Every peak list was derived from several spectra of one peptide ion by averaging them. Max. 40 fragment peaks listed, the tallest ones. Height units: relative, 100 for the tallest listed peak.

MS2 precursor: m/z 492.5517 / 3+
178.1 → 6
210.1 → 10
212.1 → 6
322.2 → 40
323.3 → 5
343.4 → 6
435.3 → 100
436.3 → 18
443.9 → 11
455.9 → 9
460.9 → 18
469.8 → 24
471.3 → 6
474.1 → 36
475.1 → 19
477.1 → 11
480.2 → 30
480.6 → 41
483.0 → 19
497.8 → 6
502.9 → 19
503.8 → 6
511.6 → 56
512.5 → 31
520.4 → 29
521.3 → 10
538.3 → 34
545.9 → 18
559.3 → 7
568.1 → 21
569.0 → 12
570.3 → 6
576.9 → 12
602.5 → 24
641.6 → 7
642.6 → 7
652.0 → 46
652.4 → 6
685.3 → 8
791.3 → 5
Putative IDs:
- GDKDCTGNFCLFR	very likely
Share of listed intensity explained: 37%
Cleavages seen: 5 of 12
Protein's organism: Rattus norvegicus
Order taken from the database: G1-D2, K3-N8, F12-R13
Peak labels: 322.2 = y2, 435.3 = y3, 538.3 = y4, 685.3 = y5, 343.4 = y5^2+, 652.4 = y11^2+, 791.3 = b8, 469.8 = b9^2+, 520.4 = y4-H2O, 460.9 = b9-H2O^2+, 436.3 = y3 iso1

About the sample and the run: The origin of the sample is Rattus norvegicus. These are CID spectra. MS2 resolution: low (0.5 m/z tolerance).